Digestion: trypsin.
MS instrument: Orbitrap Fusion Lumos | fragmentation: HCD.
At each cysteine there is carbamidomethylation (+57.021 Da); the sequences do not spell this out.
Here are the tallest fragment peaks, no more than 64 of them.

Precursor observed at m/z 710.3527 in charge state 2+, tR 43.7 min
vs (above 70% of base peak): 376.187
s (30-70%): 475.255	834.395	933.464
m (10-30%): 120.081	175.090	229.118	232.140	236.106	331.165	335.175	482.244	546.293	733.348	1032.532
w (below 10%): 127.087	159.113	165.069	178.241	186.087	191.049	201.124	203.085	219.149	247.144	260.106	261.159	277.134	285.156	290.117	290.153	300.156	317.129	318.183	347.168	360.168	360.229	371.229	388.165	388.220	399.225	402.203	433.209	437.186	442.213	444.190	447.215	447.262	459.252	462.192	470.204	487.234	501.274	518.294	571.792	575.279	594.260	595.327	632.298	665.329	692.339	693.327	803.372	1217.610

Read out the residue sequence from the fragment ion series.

The precursor's neutral mass is 1418.691 Da, given m/z 710.3527 and charge 2+.

y-ion series, C-terminus onward, starting at 19.018 (water plus a proton):
y2 232.140: +213.122 = tentatively G + R, or N + V, order unknown
y3 347.168: +115.028 = D
y4 462.192: +115.024 = D
y5 575.279: +113.087 = L/I
y6 632.298: +57.019 = G
y7 733.348: +101.050 = T
y8 834.395: +101.047 = T
y9 933.464: +99.069 = V
y10 1032.532: +99.068 = V
y12 1217.610: +185.078 = tentatively A + N, or G + Q, order unknown
From: last y ion; to: whole peptide (MH+); difference: 202.09 = tentatively A + M, or T + T, order unknown

The b-ion series, read from the N-terminus, with a start of 1.007 (one proton):
b2 203.085: +202.078 = tentatively A + M, or D + S, or T + T, order unknown
b3 260.106: +57.021 = G
b4 388.165: +128.059 = Q
b5 487.234: +99.069 = V

Together the steps give <gap 202.078>GQVVTTGLDD<gap 213.122>, with each open stretch written as its mass. Leu and Ile weigh the same, so both are written L.

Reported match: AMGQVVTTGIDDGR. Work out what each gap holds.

202.078 Da is AM, whose residues add up to 202.078.
213.122 Da is GR, whose residues add up to 213.123.
Peptide mass: 1418.682 Da (calculated).

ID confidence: 99%
What each peak is: a2 175.090, b2 203.085, y2 232.140, b3 260.106, GQV internal 285.156, MGQ internal 317.129, y3 347.168, a4 360.168, b4 388.165, y4 462.192, b5-17 470.204, b5 487.234, y11-18^2+ 571.792, y5 575.279, y6 632.298, y7 733.348, y8 834.395, y9 933.464, y10 1032.532, y12 1217.610